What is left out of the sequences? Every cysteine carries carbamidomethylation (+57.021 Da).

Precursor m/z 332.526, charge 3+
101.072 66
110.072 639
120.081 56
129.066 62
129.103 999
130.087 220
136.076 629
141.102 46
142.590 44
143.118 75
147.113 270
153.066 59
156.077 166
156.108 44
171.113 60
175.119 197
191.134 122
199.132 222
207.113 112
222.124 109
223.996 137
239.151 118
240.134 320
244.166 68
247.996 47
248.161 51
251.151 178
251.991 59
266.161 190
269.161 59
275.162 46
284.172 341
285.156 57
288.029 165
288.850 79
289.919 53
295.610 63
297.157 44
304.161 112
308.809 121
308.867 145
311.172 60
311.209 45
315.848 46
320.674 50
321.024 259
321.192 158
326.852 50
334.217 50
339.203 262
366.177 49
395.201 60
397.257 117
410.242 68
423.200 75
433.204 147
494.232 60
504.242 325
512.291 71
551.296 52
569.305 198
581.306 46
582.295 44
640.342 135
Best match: QKVAGDLHK
Confidence: high, 99%
Modified residues: none
Formula: C43H74N14O13
Theoretical neutral mass: 994.5560 Da
Intensity explained: 51%
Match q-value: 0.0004
Protein match: Kinectin (KTN1, Q86UP2)
Species: Homo sapiens
Order not shown by the fragments: Q1-V3, G5-D6
Peak assignments:
a1+: 101.072
imm(H): 110.072
y1-H2O+: 129.103
y1-NH3+: 130.087
y2++: 142.590
y1+: 147.113
y3++: 199.132
b2-H2O+: 239.151
b2-NH3+: 240.134
y2-H2O+: 266.161
y2+: 284.172
y5++: 285.156
y6++: 320.674
precursor-NH3+++: 326.852
b3-NH3+: 339.203
int DLH: 366.177
y3+: 397.257
b4-NH3+: 410.242
int GDLH: 423.200
y5-H2O+: 551.296
y5+: 569.305
b6-H2O+: 581.306
b6-NH3+: 582.295
y6+: 640.342

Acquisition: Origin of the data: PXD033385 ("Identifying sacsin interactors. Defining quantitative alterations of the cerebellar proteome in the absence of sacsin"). The study's record names Homo sapiens and Mus musculus. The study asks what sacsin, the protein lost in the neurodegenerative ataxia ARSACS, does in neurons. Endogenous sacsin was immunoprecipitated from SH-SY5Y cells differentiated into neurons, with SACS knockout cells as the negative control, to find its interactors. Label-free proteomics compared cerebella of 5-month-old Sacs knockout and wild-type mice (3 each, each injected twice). Experimental condition: strain: SH-SY5Y; material: SH-SY5Y cells differentiated into neurons; genotype: wild type; treatment: anti-sacsin immunoprecipitation; extract: sacsin immunoprecipitation eluate; method: Q Exactive HF. The protease used was trypsin. The method of fragmentation was HCD.